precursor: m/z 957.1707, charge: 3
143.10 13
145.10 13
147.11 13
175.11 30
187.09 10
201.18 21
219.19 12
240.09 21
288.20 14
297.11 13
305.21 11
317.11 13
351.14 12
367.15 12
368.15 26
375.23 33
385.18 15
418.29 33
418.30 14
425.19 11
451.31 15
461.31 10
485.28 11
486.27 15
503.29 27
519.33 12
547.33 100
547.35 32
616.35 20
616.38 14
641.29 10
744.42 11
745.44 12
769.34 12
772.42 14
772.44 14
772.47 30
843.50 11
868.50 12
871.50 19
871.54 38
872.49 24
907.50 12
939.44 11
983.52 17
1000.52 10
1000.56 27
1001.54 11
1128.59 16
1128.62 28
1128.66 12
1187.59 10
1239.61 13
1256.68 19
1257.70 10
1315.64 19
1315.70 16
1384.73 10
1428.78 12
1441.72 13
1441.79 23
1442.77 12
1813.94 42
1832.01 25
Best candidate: [+304.2054]-LEPQVSNDQLGQQQQQQIQSLR
Assignment confidence: 0.99
Chemical formula: C113[13C]7H201N38[15N]O42 | Monoisotopic mass: 2868.4997 Da | Precursor mass error: -3.3 ppm | Intensity explained: 34% | Bond coverage: 15 of 21 | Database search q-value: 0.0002 | From protein: Transcriptional corepressor SEUSS (Ahy_A08g038130, A0A445BSY5) | Taxon: Arachis hypogaea | Neutral mass: 2868.490 Da | Order not shown by the fragments: P3-Q4, S6-Q9, L21-R22
Explained peaks: 288.20 (y2); 317.11 (internal SND); 375.23 (y3); 418.30 (b1); 485.28 (y4-18); 486.27 (y4-17); 503.29 (y4); 547.35 (b2); 616.38 (y5); 641.29 (internal PQVSND); 772.44 (b4); 871.54 (b5); 872.49 (y7); 983.52 (y8-17); 1000.56 (y8); 1128.62 (y9); 1256.68 (y10); 1315.70 (b9); 1384.73 (y11); 1428.78 (b10); 1441.72 (y12)

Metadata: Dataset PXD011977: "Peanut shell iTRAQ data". The sample analysed here came from Arachis hypogaea. Sample conditions: run type: fraction series; material: shell; extract: high-pH reversed-phase peptide fraction; itraq channels: mixed treatment conditions. Digestion protease: trypsin. For these measurements the instrument was TripleTOF 5600.